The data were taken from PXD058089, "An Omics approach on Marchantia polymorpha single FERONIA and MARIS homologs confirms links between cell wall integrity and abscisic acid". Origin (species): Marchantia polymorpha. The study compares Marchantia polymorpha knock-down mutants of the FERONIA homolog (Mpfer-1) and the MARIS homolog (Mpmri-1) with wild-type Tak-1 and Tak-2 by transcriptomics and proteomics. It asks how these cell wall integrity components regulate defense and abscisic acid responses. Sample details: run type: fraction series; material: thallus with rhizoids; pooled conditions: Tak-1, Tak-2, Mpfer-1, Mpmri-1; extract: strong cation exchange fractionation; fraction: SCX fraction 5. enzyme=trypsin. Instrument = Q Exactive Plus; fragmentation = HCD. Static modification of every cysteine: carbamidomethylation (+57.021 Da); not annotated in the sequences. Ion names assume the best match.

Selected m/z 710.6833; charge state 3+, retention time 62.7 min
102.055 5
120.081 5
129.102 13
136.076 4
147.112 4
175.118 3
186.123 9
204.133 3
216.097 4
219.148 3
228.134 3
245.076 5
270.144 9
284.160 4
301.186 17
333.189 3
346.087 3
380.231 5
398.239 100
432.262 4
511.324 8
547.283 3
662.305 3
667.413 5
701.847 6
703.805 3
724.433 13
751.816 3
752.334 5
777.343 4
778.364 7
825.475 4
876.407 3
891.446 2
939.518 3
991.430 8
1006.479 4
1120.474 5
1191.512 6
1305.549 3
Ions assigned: 102.055 is E immonium | 120.081 is F immonium | 129.102 is y1-H2O | 147.112 is y1 | 186.123 is b2 | 204.133 is y2 | 216.097 is int. NT | 245.076 is int. DE | 284.160 is y3-NH3 | 301.186 is y3 | 333.189 is b3 | 346.087 is int. DDD | 380.231 is y4-H2O | 398.239 is y4 | 432.262 is b4 | 511.324 is y5 | 547.283 is b5 | 662.305 is b6 | 667.413 is y7 | 703.805 is b13++ | 724.433 is y8 | 751.816 is b15-H2O++ | 777.343 is b7 | 825.475 is y9 | 876.407 is b8 | 939.518 is y10 | 991.430 is b9 | 1120.474 is b10 | 1191.512 is b11 | 1305.549 is b12
Proposed sequence: GKFVDDDVDEANTGGVIPPGK 0.99
Error: +0.2 ppm; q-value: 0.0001; Protein match: Uncharacterized protein (AXG93_424s1050, A0A176WDR9); Precursor neutral mass: 2129.028 Da